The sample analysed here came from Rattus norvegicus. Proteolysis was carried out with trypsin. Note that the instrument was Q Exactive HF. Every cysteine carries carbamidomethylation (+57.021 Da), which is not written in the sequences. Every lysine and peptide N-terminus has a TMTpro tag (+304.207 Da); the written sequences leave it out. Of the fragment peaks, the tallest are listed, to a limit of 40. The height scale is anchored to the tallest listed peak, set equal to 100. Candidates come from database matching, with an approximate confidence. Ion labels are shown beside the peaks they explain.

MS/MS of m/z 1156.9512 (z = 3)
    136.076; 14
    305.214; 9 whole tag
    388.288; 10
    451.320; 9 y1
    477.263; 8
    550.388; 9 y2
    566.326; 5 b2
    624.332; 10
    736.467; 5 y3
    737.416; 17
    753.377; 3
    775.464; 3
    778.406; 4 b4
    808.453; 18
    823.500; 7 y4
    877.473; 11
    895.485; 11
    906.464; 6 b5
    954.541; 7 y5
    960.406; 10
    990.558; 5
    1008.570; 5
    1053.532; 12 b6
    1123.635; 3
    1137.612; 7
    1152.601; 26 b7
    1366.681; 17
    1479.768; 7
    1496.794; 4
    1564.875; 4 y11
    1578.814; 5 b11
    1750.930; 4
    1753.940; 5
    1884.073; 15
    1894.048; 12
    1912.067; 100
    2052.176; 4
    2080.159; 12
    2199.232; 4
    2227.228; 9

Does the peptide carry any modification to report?
Negative.

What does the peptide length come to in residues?
Length: 25 residues.

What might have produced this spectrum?
NFPDQFVPITDPTQPETIAVMSWVK [99%]